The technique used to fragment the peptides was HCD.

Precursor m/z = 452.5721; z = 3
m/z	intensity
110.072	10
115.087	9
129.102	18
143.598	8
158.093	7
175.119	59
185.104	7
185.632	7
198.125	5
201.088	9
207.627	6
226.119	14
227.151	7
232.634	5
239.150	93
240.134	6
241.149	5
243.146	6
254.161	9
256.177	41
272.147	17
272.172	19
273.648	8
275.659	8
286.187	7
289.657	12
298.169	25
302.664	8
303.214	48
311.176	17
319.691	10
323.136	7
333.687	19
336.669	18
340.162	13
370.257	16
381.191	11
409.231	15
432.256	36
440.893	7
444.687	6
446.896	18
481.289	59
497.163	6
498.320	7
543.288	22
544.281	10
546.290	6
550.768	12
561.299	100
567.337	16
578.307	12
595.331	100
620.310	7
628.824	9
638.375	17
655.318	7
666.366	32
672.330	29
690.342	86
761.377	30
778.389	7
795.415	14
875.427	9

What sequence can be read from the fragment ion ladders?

Precursor record: m/z 452.5721 | charge 3+ | neutral mass 1354.694 Da.

y series, C-terminal end first, starting from the mass of water plus a proton (19.018):
y1 175.119: +156.101 = R
y2 303.214: +128.095 = K
y3 432.256: +129.042 = E
y4 561.299: +129.043 = E
y5 690.342: +129.043 = E
y6 761.377: +71.035 = A
y7 875.427: +114.050 = N
Step from the last y ion to MH+: 480.27 = a gap, not read here

b ladder (N-terminus first), start = proton (1.007):
b2 256.177: +255.170 = a mass that would fit R + V
b4 481.289: +225.112 = a mass that would fit P + Q
b5 595.331: +114.042 = N
b6 666.366: +71.035 = A
b7 795.415: +129.049 = E

Combined: (255.170 Da)(225.112 Da)NAEEEKR. These steps give only the mass of each gap.

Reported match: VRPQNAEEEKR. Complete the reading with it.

- VR: calculated 255.170, observed 255.170
- PQ: calculated 225.111, observed 225.112
Calculated mass 1354.695 Da; observed 1354.694 Da.

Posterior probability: 0.99
Fragment assignments:
mz,ion
175.119,y1
303.214,y2
432.256,y3
561.299,y4
690.342,y5
761.377,y6
381.191,y6^2+
875.427,y7
550.768,y9^2+
628.824,y10^2+
256.177,b2
481.289,b4
241.149,b4^2+
595.331,b5
298.169,b5^2+
666.366,b6
333.687,b6^2+
795.415,b7
158.093,y1-NH3
286.187,y2-NH3
143.598,y2-NH3^2+
207.627,y3-H2O^2+
543.288,y4-H2O
272.147,y4-H2O^2+
672.330,y5-H2O
336.669,y5-H2O^2+
620.310,y10-NH3^2+
239.150,b2-NH3
232.634,b4-NH3^2+
578.307,b5-NH3
289.657,b5-NH3^2+
778.389,b7-NH3
567.337,a5
638.375,a6
446.896,p-NH3^3+
198.125,int(PQ-CO)
201.088,int(AE)
226.119,int(PQ)
254.161,int(RP)
340.162,int(PQN)